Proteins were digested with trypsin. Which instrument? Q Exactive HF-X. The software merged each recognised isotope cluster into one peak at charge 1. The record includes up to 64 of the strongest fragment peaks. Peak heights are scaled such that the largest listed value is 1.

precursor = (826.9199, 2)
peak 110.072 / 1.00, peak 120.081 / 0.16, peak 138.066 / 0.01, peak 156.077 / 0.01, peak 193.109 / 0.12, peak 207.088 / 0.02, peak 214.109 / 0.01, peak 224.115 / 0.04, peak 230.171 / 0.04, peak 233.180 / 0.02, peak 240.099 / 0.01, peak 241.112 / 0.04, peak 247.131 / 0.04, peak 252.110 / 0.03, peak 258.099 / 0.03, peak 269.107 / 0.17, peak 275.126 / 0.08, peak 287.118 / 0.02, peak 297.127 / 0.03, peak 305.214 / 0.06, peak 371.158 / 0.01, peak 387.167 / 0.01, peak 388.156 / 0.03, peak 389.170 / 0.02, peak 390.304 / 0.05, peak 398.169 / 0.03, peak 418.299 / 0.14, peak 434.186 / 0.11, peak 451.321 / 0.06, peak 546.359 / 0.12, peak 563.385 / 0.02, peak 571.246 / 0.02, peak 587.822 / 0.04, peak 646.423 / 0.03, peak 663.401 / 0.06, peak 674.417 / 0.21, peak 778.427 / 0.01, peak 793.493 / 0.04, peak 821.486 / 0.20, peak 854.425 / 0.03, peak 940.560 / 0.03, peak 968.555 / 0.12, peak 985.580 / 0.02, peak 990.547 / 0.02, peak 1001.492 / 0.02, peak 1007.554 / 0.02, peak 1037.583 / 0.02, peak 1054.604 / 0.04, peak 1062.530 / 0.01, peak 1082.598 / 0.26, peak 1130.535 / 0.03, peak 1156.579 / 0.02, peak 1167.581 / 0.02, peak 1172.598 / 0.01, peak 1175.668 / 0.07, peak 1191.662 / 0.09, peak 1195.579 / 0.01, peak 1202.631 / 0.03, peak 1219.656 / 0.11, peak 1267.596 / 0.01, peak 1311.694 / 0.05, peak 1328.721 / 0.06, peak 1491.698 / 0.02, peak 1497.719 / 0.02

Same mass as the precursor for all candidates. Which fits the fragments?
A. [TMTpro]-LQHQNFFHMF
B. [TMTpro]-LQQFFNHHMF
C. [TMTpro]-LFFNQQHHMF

[TMTpro]-LQQFFNHHMF (B). b and y ions that find a matching peak: 5 for A, 10 for B and 6 for C.

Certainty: almost certain
Labelled peaks:
110.072  imm(H)
1082.598  b6
674.417  b3
821.486  b4
269.107  internal HM
120.081  imm(F)
418.299  b1
546.359  b2
968.555  b5
434.186  y3
1219.656  b7
1191.662  a7
275.126  internal HH
305.214  cleaved tag
390.304  a1
241.112  internal HM-CO
1054.604  a6
224.115  internal NH-CO
793.493  a4
247.131  internal HH-CO
940.560  a5
297.127  y2
252.110  internal NH
1202.631  b7-NH3
646.423  a3
571.246  y4
389.170  internal NHH